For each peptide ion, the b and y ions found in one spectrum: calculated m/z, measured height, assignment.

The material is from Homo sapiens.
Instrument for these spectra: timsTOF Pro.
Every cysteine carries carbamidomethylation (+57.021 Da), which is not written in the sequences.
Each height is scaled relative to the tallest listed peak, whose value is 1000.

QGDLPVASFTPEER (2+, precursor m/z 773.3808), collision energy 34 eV
{414.198, 575} (b4)
{530.257, 1000} (y4)
{631.305, 449} (y5)
{768.389, 740} (b8)
{865.405, 614} (y7)
{936.442, 669} (y8)
{1035.510, 417} (y9)
{1132.563, 417} (y10)
{1245.647, 276} (y11)

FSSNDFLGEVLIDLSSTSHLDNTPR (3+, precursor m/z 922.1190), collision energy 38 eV
{235.108, 71} (b2)
{436.183, 905} (b4)
{487.262, 866} (y4)
{551.210, 662} (b5)
{602.289, 653} (y5)
{698.278, 472} (b6)
{715.373, 472} (y6)
{721.847, 606} (y13 2+)
{778.389, 370} (y14 2+)
{811.362, 504} (b7)
{834.931, 764} (y15 2+)
{852.432, 921} (y7)
{884.465, 1000} (y16 2+)
{939.464, 606} (y8)
{977.497, 630} (y18 2+)
{997.426, 339} (b9)
{1034.039, 803} (y19 2+)
{1040.512, 599} (y9)
{1107.574, 677} (y20 2+)
{1165.087, 779} (y21 2+)
{1214.576, 575} (y11)
{1265.625, 260} (y23 2+)
{1555.771, 433} (y14)

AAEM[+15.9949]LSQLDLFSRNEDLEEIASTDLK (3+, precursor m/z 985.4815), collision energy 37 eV
{419.159, 537} (b4)
{476.271, 610} (y4)
{503.259, 1000} (y9 2+)
{532.244, 132} (b5)
{563.304, 735} (y5)
{619.276, 323} (b6)
{634.341, 757} (y6)
{747.334, 735} (b7)
{747.425, 632} (y7)
{816.907, 669} (y14 2+)
{860.418, 500} (b8)
{860.423, 610} (y15 2+)
{861.412, 500} (b15 2+)
{876.467, 382} (y8)
{933.958, 412} (y16 2+)
{975.445, 198} (b9)
{990.500, 735} (y17 2+)
{1005.510, 566} (y9)
{1039.989, 897} (b18 2+)
{1048.013, 66} (y18 2+)
{1088.529, 66} (b10)
{1168.584, 404} (y20 2+)
{1212.100, 434} (y21 2+)
{1235.598, 184} (b11)
{1268.642, 302} (y22 2+)
{1342.160, 743} (y23 2+)

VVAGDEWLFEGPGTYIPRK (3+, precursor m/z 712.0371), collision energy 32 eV
{303.214, 838} (y2)
{400.267, 408} (y3)
{494.782, 785} (y9 2+)
{513.351, 500} (y4)
{632.838, 292} (y11 2+)
{676.414, 292} (y5)
{689.380, 392} (y12 2+)
{757.352, 438} (b7)
{777.462, 508} (y6)
{782.420, 631} (y13 2+)
{846.941, 392} (y14 2+)
{931.536, 292} (y8)
{932.965, 769} (y16 2+)
{968.484, 1000} (y17 2+)
{988.557, 323} (y9)
{1018.018, 931} (y18 2+)
{1117.600, 500} (y10)
{1264.668, 400} (y11)

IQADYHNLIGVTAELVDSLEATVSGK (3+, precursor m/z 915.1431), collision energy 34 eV
{291.166, 523} (y3)
{390.235, 1000} (y4)
{428.214, 436} (b4)
{491.282, 477} (y5)
{562.320, 403} (y6)
{663.346, 711} (b12 2+)
{691.362, 329} (y7)
{698.865, 557} (b13 2+)
{709.872, 631} (y14 2+)
{728.336, 416} (b6)
{763.386, 658} (b14 2+)
{804.446, 503} (y8)
{819.928, 409} (b15 2+)
{869.462, 490} (b16 2+)
{891.478, 349} (y9)
{955.463, 645} (b8)
{1006.505, 772} (y10)
{1068.547, 376} (b9)
{1105.573, 510} (y11)
{1125.569, 141} (b10)
{1177.597, 188} (b22 2+)
{1218.658, 450} (y12)
{1224.637, 295} (b11)

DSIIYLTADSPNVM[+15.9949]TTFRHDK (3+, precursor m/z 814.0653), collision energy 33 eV
{278.154, 598} (y4 2+)
{316.150, 687} (b3)
{429.234, 568} (b4)
{592.298, 645} (b5)
{681.335, 485} (y11 2+)
{705.382, 379} (b6)
{782.365, 905} (y13 2+)
{803.416, 674} (y6)
{806.429, 562} (b7)
{817.883, 592} (y14 2+)
{868.407, 284} (y15 2+)
{924.949, 574} (y16 2+)
{1006.481, 473} (y17 2+)
{1051.499, 438} (y8)
{1063.023, 1000} (y18 2+)
{1150.567, 201} (y9)

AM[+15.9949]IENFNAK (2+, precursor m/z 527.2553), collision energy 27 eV
{332.193, 790} (y3)
{461.206, 570} (b4)
{479.261, 1000} (y4)
{593.304, 921} (y5)
{722.347, 588} (y6)
{835.431, 790} (y7)

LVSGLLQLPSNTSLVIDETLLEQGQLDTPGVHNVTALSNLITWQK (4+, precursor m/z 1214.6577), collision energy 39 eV
{275.171, 500} (y2)
{461.251, 578} (y3)
{562.298, 396} (y4)
{583.381, 474} (b6)
{637.859, 885} (y11 2+)
{711.440, 193} (b7)
{824.524, 490} (b8)
{890.989, 401} (y16 2+)
{939.515, 568} (y17 2+)
{989.541, 339} (y8)
{990.039, 464} (y18 2+)
{1047.553, 406} (y19 2+)
{1102.625, 339} (y9)
{1104.095, 250} (y20 2+)
{1168.124, 406} (y21 2+)
{1173.663, 1000} (y10)
{1196.635, 219} (y22 2+)
{1325.185, 307} (y24 2+)

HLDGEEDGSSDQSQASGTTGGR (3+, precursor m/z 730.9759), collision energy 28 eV
{251.150, 298} (b2)
{289.162, 715} (y3)
{366.177, 413} (b3)
{390.210, 427} (y4)
{417.707, 662} (y9 2+)
{427.170, 347} (b8 2+)
{461.223, 387} (y10 2+)
{470.686, 280} (b9 2+)
{491.257, 586} (y5)
{525.252, 844} (y11 2+)
{548.279, 711} (y6)
{552.241, 369} (b5)
{571.715, 458} (b11 2+)
{582.766, 520} (y12 2+)
{626.282, 449} (y13 2+)
{635.311, 1000} (y7)
{635.745, 533} (b12 2+)
{679.261, 418} (b13 2+)
{681.284, 773} (b6)
{698.308, 586} (y15 2+)
{706.348, 636} (y8)
{743.290, 431} (b14 2+)
{778.808, 871} (b15 2+)
{796.311, 471} (b7)
{820.343, 387} (y17 2+)
{822.324, 93} (b16 2+)
{834.406, 209} (y9)
{850.835, 405} (b17 2+)
{853.332, 333} (b8)
{901.359, 284} (b18 2+)
{921.438, 413} (y10)
{940.364, 129} (b9)
{951.883, 480} (b19 2+)
{1027.396, 316} (b10)
{1027.431, 418} (y21 2+)
{1049.497, 373} (y11)
{1142.423, 244} (b11)
{1164.524, 196} (y12)
{1270.482, 444} (b12)

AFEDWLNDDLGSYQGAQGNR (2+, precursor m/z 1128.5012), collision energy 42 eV
{219.113, 569} (b2)
{346.183, 755} (y3)
{348.155, 240} (b3)
{463.182, 453} (b4)
{474.242, 680} (y4)
{545.279, 289} (y5)
{602.300, 1000} (y6)
{649.262, 209} (b5)
{730.359, 582} (y7)
{762.346, 84} (b6)
{876.389, 289} (b7)
{893.422, 400} (y8)
{980.454, 365} (y9)
{991.416, 302} (b8)
{1037.476, 489} (y10)
{1106.443, 373} (b9)
{1150.560, 178} (y11)
{1219.527, 489} (b10)
{1363.580, 40} (b12)
{1380.614, 138} (y13)
{1494.657, 302} (y14)

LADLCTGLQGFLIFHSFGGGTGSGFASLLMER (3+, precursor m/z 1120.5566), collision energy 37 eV
{300.155, 947} (b3)
{413.239, 1000} (b4)
{548.286, 780} (y4)
{661.370, 530} (y5)
{674.318, 939} (b6)
{844.423, 311} (b8)
{905.931, 864} (y18 2+)
{960.987, 629} (b17 2+)
{972.482, 470} (b9)
{1029.503, 651} (b10)
{1036.007, 500} (y20 2+)
{1194.594, 1000} (y23 2+)
{1258.623, 568} (y24 2+)

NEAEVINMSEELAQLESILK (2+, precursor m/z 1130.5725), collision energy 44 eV
{315.130, 688} (b3)
{444.173, 991} (b4)
{543.241, 1000} (b5)
{589.356, 532} (y5)
{656.325, 560} (b6)
{830.498, 330} (y7)
{901.408, 92} (b8)
{988.440, 83} (b9)
{1014.619, 707} (y9)
{1246.526, 807} (b11)
{1359.737, 761} (y12)

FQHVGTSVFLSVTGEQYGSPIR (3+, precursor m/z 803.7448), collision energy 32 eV
{385.256, 494} (y3)
{413.193, 619} (b3)
{428.719, 262} (b8 2+)
{472.288, 363} (y4)
{502.253, 1000} (b9 2+)
{503.751, 655} (y9 2+)
{512.262, 887} (b4)
{529.309, 732} (y5)
{554.275, 911} (y10 2+)
{558.795, 488} (b10 2+)
{602.311, 375} (b11 2+)
{603.809, 655} (y11 2+)
{647.325, 601} (y12 2+)
{651.846, 571} (b12 2+)
{670.331, 452} (b6)
{692.373, 946} (y6)
{702.370, 161} (b13 2+)
{703.867, 827} (y13 2+)
{795.402, 661} (b15 2+)
{820.431, 881} (y7)
{856.431, 298} (b8)
{859.431, 923} (b16 2+)
{940.963, 571} (b17 2+)
{949.474, 351} (y8)
{949.486, 399} (y18 2+)
{969.473, 625} (b18 2+)
{999.021, 54} (y19 2+)
{1003.500, 280} (b9)
{1006.495, 548} (y9)
{1012.989, 327} (b19 2+)
{1107.543, 690} (y10)
{1116.584, 452} (b10)
{1118.058, 345} (b21 2+)
{1203.616, 345} (b11)
{1206.611, 339} (y11)
{1293.643, 131} (y12)
{1302.684, 405} (b12)
{1403.732, 339} (b13)

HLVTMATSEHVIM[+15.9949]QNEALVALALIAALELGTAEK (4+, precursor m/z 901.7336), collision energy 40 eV
{276.155, 302} (y2)
{347.193, 773} (y3)
{448.240, 424} (y4)
{451.266, 297} (b4)
{505.262, 820} (y5)
{554.266, 832} (b10 2+)
{603.800, 686} (b11 2+)
{618.346, 314} (y6)
{660.342, 1000} (b12 2+)
{733.860, 756} (b13 2+)
{747.388, 692} (y7)
{797.889, 640} (b14 2+)
{854.911, 372} (b15 2+)
{860.472, 721} (y8)
{919.432, 477} (b16 2+)
{931.509, 512} (y9)
{954.951, 552} (b17 2+)
{1002.547, 500} (y10)
{1011.493, 576} (b18 2+)
{1096.546, 686} (b20 2+)
{1115.631, 140} (y11)
{1188.606, 262} (b22 2+)
{1228.715, 558} (y12)
{1299.752, 453} (y13)